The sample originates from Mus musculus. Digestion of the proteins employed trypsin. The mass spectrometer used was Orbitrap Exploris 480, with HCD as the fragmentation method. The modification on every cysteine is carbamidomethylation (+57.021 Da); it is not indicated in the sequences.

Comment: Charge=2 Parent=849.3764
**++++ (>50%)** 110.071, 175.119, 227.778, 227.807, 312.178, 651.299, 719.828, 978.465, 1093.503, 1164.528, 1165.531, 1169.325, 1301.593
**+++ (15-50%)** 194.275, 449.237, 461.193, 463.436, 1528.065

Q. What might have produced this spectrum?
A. VCHHADCQQLHHR [0.99]

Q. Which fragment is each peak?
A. 110.071 H immonium | 175.119 y1 | 312.178 y2 | 449.237 y3 | 651.299 y10++ | 719.828 y11++ | 978.465 y7 | 1093.503 y8 | 1164.528 y9 | 1165.531 y9 isotope | 1301.593 y10

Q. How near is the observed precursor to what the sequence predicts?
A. Calculation gives m/z 849.3784, hence an error of -2.4 ppm.

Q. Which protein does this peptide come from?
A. Pleckstrin homology domain-containing family G member 5 (Plekhg5, Q66T02), residues 41 to 53.

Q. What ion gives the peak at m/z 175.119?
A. m/z 175.119 is y1: the last residue (R), charge 1+.

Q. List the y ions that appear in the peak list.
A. y1, y2, y3, y7, y8, y9, y10 and y11.